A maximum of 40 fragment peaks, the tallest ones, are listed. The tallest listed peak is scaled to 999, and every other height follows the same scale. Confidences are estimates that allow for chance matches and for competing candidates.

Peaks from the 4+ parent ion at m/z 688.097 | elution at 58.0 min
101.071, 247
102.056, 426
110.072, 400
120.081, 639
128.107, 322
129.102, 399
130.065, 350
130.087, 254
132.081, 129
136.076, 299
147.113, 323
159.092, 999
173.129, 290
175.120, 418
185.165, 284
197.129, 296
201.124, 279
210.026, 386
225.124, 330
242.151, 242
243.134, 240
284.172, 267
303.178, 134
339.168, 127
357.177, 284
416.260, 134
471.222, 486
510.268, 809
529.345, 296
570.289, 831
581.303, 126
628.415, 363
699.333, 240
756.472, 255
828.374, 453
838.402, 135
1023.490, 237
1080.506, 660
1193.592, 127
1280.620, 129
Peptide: [Acetyl]-LSNNVEELLQSSLSLGGQEQAPEHK
Posterior probability: 99%
Modifications: acetylation on the N-terminus
Molecular formula: C116H189N33O44
Theoretical neutral mass: 2748.3566 Da
Explained intensity: 63%
Bond coverage: 15 of 24
Species: Homo sapiens
Order not shown by the fragments: L1-S2, L8-L13, G17-Q18, E19-Q20, P22-E23
Identified fragments: 147.113 [y1]; 284.172 [y2]; 510.268 [y4]; 581.303 [y5]; 838.402 [y7]; 1023.490 [y9]; 1080.506 [y10]; 1193.592 [y11]; 1280.620 [y12]; 243.134 [b2]; 357.177 [b3]; 471.222 [b4]; 570.289 [b5]; 699.333 [b6]; 828.374 [b7]; 129.102 [y1-H2O]; 130.087 [y1-NH3]; 225.124 [b2-H2O]; 339.168 [b3-H2O]; 128.107 [a1]; 173.129 [SL-CO internal]; 201.124 [SL internal]; 242.151 [LQ internal]; 101.071 [Q immonium]; 102.056 [E immonium]; 110.072 [H immonium]

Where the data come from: The biological material was derived from Homo sapiens. Recorded for this sample: material: ejaculated spermatozoa. Proteins were subjected to digestion with trypsin. Fragmentation by HCD.